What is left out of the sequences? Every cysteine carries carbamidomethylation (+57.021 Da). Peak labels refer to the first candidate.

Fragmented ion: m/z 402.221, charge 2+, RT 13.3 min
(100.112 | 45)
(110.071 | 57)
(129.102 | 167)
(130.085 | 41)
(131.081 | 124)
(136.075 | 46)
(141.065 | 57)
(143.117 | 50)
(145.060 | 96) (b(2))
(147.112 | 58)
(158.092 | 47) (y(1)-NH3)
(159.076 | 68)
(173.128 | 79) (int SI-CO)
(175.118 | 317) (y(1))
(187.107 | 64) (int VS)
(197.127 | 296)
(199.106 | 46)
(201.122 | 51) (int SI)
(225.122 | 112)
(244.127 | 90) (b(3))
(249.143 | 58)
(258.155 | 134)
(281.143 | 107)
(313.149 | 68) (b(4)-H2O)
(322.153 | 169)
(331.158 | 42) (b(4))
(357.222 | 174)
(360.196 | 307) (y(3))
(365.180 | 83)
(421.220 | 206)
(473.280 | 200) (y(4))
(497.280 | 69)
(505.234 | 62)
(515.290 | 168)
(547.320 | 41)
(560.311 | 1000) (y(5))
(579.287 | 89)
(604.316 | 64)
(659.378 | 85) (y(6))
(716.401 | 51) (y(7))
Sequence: SGVSIGQR
Assignment confidence: very strong, 99%
Formula: C32H58N12O12 | Calculated mass: 802.4297 Da | Bonds covered: 6 of 7 | Protein match: Metalloendopeptidase (LOC116301401, A0A6P8IHZ4) | Residues: 228-235 | Peptide ends: one end was not made by the enzyme | Order not fixed by the main ion series: G6-Q7

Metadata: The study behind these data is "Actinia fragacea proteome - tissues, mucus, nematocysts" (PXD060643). Species sampled: Actinia fragacea. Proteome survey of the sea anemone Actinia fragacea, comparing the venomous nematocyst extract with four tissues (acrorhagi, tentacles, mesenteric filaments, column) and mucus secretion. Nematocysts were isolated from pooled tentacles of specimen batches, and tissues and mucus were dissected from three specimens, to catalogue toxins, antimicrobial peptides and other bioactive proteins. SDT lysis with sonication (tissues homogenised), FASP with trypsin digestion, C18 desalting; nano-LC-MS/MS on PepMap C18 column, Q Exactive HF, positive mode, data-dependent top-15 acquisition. Sample conditions: extract: SDT buffer protein extract, trypsin digest. Protease: trypsin. For these measurements the instrument was Q Exactive HF and fragmentation was done by HCD.